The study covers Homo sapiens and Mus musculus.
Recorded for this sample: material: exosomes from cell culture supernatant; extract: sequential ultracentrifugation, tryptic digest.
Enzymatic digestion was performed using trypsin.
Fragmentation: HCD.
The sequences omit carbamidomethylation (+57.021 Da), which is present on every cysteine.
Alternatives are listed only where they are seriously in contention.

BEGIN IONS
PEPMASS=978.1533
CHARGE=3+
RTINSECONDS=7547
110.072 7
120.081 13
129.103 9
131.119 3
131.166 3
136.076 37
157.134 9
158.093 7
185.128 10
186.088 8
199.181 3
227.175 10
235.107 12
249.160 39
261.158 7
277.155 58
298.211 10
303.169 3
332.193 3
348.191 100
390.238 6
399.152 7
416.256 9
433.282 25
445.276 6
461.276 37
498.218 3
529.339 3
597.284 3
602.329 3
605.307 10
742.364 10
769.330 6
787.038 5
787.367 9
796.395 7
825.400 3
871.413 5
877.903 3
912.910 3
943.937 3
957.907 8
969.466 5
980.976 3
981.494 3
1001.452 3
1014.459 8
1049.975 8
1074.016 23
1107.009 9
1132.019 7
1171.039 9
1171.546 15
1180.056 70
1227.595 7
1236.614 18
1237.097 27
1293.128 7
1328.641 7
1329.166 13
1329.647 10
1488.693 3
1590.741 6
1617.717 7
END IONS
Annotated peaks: 261.158 (y2); 332.193 (y3); 445.276 (y4); 605.307 (y5); 742.364 (y6); 871.413 (y7); 1590.741 (y13); 980.976 (y17^2); 1074.016 (y19^2); 1180.056 (y21^2); 1236.614 (y22^2); 1293.128 (y23^2); 1328.641 (y24^2); 277.155 (b2); 348.191 (b3); 461.276 (b4); 129.103 (y1-18); 787.367 (y13-17^2); 1171.039 (y21-18^2); 1171.546 (y21-17^2); 1227.595 (y22-18^2); 249.160 (a2); 433.282 (a4); 157.134 (internal-AI-28); 158.093 (internal-AN-28); 185.128 (internal-AI); 186.088 (internal-AN); 199.181 (internal-IL-28); 227.175 (internal-IL); 235.107 (internal-YA); 298.211 (internal-AIL); 399.152 (internal-PDGE); 498.218 (internal-PDGEV); 597.284 (internal-PDGEVV); 110.072 (imm(H)); 136.076 (imm(Y))
ID: IYAILPDGEVVGDSARYEIEHCLANK
Probability correct: 99%
Monoisotopic mass: 2931.4437 Da; Bond coverage: 13 of 25; Species: Bos taurus; Order not fixed by the main ion series: I1-Y2, P6-D7, G8-E9, V10-D13, S14-I19, N25-K26